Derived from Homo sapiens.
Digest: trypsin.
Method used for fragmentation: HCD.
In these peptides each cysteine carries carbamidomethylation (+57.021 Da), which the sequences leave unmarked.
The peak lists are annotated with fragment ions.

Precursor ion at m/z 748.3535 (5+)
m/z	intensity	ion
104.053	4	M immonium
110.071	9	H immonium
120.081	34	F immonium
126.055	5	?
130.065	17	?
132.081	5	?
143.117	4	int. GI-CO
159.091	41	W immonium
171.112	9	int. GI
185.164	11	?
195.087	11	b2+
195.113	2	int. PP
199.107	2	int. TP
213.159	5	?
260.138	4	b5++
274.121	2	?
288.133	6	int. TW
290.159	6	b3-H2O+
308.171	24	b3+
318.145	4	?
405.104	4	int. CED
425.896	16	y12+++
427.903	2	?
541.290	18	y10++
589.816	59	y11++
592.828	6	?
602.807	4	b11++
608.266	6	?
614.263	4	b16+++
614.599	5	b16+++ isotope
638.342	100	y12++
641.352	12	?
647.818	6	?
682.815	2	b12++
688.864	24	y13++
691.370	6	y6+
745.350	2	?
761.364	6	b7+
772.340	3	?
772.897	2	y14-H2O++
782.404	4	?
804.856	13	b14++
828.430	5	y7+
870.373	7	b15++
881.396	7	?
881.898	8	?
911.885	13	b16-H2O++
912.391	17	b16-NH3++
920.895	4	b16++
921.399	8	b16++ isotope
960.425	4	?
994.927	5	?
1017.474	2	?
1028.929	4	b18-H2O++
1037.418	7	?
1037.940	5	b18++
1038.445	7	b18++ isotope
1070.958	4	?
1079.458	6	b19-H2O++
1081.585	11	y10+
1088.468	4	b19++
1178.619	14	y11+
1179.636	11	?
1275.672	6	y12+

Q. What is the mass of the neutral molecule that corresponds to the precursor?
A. 3736.731 Da = 5 × (m/z − 1.00728).

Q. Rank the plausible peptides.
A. HGIPNNQKDTVCEDMTFSTWTPPPGVHSQTLSR
Probability correct: 0.99

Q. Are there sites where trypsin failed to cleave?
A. missed=1; after K8.